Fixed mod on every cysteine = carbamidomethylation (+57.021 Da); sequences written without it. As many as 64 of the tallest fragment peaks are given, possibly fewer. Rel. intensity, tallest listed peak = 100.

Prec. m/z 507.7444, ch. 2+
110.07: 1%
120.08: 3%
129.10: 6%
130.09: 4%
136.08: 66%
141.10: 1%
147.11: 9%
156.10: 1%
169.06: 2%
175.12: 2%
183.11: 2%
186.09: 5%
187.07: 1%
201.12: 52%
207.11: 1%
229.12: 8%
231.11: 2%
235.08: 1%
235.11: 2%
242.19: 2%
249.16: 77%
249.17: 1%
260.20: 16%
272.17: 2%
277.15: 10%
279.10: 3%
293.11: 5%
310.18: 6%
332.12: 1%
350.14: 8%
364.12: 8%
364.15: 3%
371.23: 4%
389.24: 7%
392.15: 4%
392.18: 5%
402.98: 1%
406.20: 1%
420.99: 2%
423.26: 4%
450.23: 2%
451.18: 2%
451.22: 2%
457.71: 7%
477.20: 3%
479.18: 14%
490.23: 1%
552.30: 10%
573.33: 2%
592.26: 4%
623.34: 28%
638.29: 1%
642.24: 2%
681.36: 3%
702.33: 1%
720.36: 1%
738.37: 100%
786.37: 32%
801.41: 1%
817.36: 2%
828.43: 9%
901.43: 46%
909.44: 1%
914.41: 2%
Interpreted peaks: y1+ (147.11); y2+ (310.18); y3+ (423.26); y4+ (552.30); y5+ (623.34); y6+ (786.37); y7++ (450.23); b2+ (229.12); b3+ (392.15); y1-H2O+ (129.10); y1-NH3+ (130.09); a2+ (201.12); a3+ (364.15); M(diox)AE internal (364.12); EIY internal (406.20); IM(diox)AE internal (477.20); Y immonium (136.08)
Proposed peptide: DIM(diox)AEIYK (strong)
PTMs: dioxidation on M3
Bond coverage: 7 of 7
Protein's organism: Homo sapiens
Neutral mass: 1013.474 Da
Stretches of unproven order: none

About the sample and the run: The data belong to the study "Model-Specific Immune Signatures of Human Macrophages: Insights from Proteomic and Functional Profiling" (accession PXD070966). The sample analysed here came from Homo sapiens. Experimental condition: material: PBMC-derived macrophages; treatment: untreated; time: 48 h; medium: RPMI-1640 with 5% human serum and M-CSF. Digestion enzyme: trypsin. Spectra were acquired by HCD fragmentation; the instrument was Orbitrap Exploris 480.